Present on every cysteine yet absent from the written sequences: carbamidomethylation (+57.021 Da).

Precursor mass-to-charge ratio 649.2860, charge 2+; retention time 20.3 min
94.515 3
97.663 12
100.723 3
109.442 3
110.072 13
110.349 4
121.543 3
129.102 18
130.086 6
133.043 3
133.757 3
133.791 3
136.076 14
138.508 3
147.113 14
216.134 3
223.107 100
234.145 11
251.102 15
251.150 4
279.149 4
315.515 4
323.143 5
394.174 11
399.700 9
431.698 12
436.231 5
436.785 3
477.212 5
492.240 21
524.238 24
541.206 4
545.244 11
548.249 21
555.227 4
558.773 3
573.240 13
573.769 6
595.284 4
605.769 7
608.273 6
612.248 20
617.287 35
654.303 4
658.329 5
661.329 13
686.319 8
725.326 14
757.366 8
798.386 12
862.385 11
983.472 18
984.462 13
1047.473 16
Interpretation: SYGGAHLAM[Oxidation]CSK
Probability correct: 99%
Molecular formula: C53H84N16O18S2
Calculated mass: 1296.5591 Da
Explained intensity: 86%
Bonds covered: 9 of 11
Measured neutral mass: 1296.557 Da
Fragment annotation: y1 = 147.11, y2 = 234.15, y3 = 394.17, y4 = 541.21, y5 = 612.25, y6 = 725.33, y7 = 862.39, y7++ = 431.70, y10 = 1047.47, y10++ = 524.24, y11++ = 605.77, b2 = 251.10, b6 = 573.24, b7 = 686.32, b8 = 757.37, y1-H2O = 129.10, y1-NH3 = 130.09, y2-H2O = 216.13, y4-CH4SO = 477.21, y5-CH4SO = 548.25, y6-CH4SO = 661.33, y7-CH4SO = 798.39, y7-CH4SO++ = 399.70, y10-CH4SO = 983.47, y10-CH4SO++ = 492.24, y11-CH4SO++ = 573.77, b6-H2O = 555.23, a2 = 223.11, a6 = 545.24, a7 = 658.33, parent-CH4SO++ = 617.29, internal-HL = 251.15, internal-GGAH = 323.14, immonium H = 110.07, immonium C(cam) = 133.04, immonium Y = 136.08

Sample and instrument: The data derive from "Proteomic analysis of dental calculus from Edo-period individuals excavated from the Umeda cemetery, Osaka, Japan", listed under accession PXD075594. Palaeoproteomic analysis of dental calculus from premodern commoners buried in an urban cemetery, used to identify dietary proteins and assess the accessibility of food items. Calculus from each individual was extracted separately, and EDTA and pellet fractions were analysed by LC-MS/MS alongside bone collagen stable isotope analysis. The enzyme used for digestion was trypsin. Note that the data were acquired on Q Exactive Plus with HCD fragmentation.